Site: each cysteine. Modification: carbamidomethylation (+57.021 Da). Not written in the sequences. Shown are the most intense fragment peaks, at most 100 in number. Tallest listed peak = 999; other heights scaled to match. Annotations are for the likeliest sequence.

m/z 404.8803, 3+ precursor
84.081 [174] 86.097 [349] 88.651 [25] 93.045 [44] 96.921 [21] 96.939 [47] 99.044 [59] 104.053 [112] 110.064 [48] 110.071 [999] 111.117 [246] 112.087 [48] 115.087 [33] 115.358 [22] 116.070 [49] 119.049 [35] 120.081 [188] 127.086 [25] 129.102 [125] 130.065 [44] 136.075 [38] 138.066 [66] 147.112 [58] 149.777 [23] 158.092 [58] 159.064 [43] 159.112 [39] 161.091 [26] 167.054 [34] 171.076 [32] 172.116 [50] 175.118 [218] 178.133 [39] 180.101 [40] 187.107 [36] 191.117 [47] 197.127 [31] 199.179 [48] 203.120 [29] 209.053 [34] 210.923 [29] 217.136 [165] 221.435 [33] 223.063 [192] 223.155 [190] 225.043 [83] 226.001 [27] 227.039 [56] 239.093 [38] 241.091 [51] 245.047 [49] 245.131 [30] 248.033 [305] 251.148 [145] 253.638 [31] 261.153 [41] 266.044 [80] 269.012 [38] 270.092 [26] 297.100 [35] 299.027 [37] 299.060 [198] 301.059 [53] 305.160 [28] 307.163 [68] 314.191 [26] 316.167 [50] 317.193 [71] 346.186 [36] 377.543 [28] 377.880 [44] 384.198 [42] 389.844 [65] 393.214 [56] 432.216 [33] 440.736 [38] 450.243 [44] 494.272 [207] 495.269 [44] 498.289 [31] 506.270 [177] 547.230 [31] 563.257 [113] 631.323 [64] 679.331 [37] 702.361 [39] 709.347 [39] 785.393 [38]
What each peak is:
mz,ion
175.118,y1 +R
494.272,y4 +TAF
631.323,y5 +H
316.167,y5 2+
702.361,y6 +A
251.148,b2 +HL
158.092,y1-NH3
305.160,y2-NH3
307.163,y5-H2O 2+
785.393,y7-CH4SO
223.155,a2
86.097,L/I immonium
104.053,M immonium
110.071,H immonium
112.087,R-NH3 immonium
120.081,F immonium
Plausible peptides:
  HLLM[Oxidation]AHTAFR 0.99
Modifications: oxidation on M4
Monoisotopic mass: 1211.6233 Da
Cleavages seen: 5 of 9
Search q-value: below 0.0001
Organism: Nitrospira moscoviensis
Precursor neutral mass: 1211.619 Da

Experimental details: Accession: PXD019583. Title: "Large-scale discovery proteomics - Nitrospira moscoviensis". The analysed material came from Nitrospira moscoviensis. Conditions of this sample: run type: fraction series; strain: M-1; genome: NZ_CP011801.1; material: cells; medium: NOB mineral salts medium with nitrite; setting: membrane bioreactor, steady state; extract: soluble protein fraction, high pH reversed-phase fractionated; fraction: high pH fraction 8. The protease here was trypsin. The peptides were measured on Q Exactive.